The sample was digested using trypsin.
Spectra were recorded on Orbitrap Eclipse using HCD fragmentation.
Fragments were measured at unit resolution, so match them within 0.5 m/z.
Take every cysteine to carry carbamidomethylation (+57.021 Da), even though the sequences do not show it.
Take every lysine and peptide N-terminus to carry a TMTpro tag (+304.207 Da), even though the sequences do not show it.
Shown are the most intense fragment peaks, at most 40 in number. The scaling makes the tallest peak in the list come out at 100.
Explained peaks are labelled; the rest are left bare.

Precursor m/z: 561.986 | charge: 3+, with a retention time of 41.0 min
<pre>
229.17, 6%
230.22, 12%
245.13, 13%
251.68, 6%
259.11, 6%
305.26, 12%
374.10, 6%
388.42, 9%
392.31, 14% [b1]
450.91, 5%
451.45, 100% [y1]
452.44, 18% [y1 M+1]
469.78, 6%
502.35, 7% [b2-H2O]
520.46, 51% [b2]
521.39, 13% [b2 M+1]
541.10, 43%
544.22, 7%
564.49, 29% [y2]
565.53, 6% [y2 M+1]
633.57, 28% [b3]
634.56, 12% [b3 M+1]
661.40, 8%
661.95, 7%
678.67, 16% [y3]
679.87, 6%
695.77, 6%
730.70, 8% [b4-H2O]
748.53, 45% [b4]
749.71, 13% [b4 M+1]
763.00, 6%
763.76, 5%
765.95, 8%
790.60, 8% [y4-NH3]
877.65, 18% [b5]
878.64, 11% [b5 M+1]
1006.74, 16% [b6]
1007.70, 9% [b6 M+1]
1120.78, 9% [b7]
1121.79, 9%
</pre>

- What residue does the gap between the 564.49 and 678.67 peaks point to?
  The spacing of 114.18 matches asparagine (N), whose residue mass is 114.04.

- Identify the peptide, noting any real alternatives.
  SQLDEENLK (99%)

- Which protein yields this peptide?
  Serine/threonine-protein kinase SIK3 (Sik3, Q6P4S6), residues 100 to 108.

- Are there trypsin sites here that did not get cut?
  It has none.